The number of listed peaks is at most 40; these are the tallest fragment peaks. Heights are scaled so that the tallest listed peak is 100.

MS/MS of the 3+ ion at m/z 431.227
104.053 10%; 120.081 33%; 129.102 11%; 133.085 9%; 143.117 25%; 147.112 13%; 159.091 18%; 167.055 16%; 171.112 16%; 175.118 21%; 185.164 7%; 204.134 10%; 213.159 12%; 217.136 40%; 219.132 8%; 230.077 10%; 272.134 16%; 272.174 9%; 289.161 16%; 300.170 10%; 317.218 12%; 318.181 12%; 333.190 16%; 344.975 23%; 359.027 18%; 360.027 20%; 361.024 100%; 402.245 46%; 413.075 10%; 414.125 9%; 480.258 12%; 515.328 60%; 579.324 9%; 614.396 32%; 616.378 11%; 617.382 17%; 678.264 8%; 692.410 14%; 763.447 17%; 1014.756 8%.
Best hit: DNSDFVVLINR
How sure: confident
Not ruled out: none found
Share of listed intensity explained: 33% | Source protein: Nascent polypeptide-associated complex subunit alpha, muscle-specific form-like isoform X1 (LOC116289450, A0A6P8H9N4) | Position in protein: 192-202 | Measured neutral mass: 1290.659 Da
Peak labels:
120.081	imm. F
175.118	y1
230.077	b2
272.134	y2-NH3
289.161	y2
402.245	y3
414.125	b4-H2O
515.328	y4
614.396	y5
678.264	b6
Apparently also in the isolation window: VALVFWK, 2+, precursor 431.76. Ions: y1 147.112, b2 171.112, y2 333.190, y3 480.258, y4 579.324, y5 692.410, y6 763.447

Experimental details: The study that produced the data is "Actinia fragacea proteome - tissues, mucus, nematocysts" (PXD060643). Taxonomy: Actinia fragacea. Experimental condition: material: nematocysts; extract: SDT buffer protein extract, trypsin digest. Proteolysis was carried out with trypsin. The instrument in this experiment was Q Exactive HF.